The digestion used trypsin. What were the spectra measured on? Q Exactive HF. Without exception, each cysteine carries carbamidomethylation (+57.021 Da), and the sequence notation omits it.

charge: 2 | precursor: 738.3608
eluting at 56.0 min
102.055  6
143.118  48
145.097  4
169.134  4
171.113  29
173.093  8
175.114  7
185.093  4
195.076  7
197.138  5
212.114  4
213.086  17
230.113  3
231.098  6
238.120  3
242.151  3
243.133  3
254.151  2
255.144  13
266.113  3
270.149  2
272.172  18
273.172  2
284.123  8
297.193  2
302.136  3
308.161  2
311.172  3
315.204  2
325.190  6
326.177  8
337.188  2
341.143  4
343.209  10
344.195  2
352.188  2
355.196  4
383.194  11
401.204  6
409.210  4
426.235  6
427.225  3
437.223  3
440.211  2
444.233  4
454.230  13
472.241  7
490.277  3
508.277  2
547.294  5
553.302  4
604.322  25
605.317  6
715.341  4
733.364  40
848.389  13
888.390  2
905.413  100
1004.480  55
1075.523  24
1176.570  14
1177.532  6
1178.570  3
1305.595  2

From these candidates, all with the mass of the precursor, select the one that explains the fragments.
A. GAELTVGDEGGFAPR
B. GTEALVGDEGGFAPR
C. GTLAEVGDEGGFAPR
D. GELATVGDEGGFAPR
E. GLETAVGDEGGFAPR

Option: E; peptide: GLETAVGDEGGFAPR. For the b and y ions, the match counts are 10 for A, 10 for B, 10 for C, 11 for D and 15 for E.

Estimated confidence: 99%
Fragment matches: 102.06 [Imm-E]; 143.12 [a2]; 145.10 [internal TA-CO]; 171.11 [b2]; 173.09 [internal TA]; 213.09 [internal ET-H2O]; 231.10 [internal ET]; 243.13 [internal LE]; 255.14 [y2-NH3]; 272.17 [y2]; 284.12 [internal ETA-H2O]; 302.14 [internal ETA]; 343.21 [y3]; 383.19 [b4-H2O]; 401.20 [b4]; 454.23 [b5-H2O]; 472.24 [b5]; 490.28 [y4]; 547.29 [y5]; 553.30 [b6-H2O]; 604.32 [y6]; 733.36 [y7]; 848.39 [y8]; 888.39 [y9-NH3]; 905.41 [y9]; 1004.48 [y10]; 1075.52 [y11]; 1176.57 [y12]; 1305.60 [y13]